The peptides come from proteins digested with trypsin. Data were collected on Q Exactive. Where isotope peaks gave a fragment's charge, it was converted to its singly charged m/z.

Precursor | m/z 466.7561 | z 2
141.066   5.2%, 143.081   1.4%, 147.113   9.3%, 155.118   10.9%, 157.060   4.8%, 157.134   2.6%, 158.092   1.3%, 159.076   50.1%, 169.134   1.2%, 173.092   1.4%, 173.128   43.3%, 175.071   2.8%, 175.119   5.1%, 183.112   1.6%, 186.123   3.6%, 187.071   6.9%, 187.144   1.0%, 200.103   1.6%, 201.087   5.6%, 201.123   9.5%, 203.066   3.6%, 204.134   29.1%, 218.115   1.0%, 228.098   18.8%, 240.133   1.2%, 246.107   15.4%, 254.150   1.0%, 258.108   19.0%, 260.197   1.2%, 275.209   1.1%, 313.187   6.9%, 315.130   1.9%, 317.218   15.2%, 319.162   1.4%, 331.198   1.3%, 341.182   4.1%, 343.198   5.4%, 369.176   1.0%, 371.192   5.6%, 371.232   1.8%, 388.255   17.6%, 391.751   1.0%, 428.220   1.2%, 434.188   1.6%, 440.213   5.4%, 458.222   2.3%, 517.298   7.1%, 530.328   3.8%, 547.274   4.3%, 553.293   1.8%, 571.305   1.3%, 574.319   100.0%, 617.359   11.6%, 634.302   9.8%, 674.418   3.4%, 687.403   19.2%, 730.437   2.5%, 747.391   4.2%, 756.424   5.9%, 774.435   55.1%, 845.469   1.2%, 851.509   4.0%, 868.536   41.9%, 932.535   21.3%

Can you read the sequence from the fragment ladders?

For the precursor at m/z 466.7561 in charge state 2+, the neutral mass is 931.498 Da.

y-ion ladder, read starting at the C-terminus, from H2O plus a proton (19.018):
y1 147.113: +128.095 = K
y2 204.134: +57.021 = G
y3 317.218: +113.084 = L/I
y4 388.255: +71.037 = A
y5 517.298: +129.043 = E
y6 574.319: +57.021 = G
y7 687.403: +113.084 = L/I
y8 774.435: +87.032 = S
y9 845.469: +71.034 = A
Step from the final y ion to the whole peptide (MH+): 87.04 = S

b ladder, starting at 1.007 for a proton, read from the N-terminus:
b2 159.076: +158.069 = tentatively A + S, or G + T, order unknown
b3 246.107: +87.031 = S

SASIGEALGK matches; calculated mass 931.497 Da. Telling L from I takes more than these masses.

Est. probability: 0.99
Assigned peaks: 147.11 y1, 204.13 y2, 317.22 y3, 388.26 y4, 517.30 y5, 574.32 y6, 687.40 y7, 774.44 y8, 845.47 y9, 159.08 b2, 246.11 b3, 186.12 y2-H2O, 371.23 y4-NH3, 756.42 y8-H2O, 141.07 b2-H2O, 228.10 b3-H2O, 341.18 b4-H2O, 218.12 a3, 173.09 internal EA-CO, 173.13 internal SI-CO, 183.11 internal SI-H2O, 187.07 internal GE, 201.09 internal EA, 201.12 internal SI, 258.11 internal GEA, 371.19 internal IGEA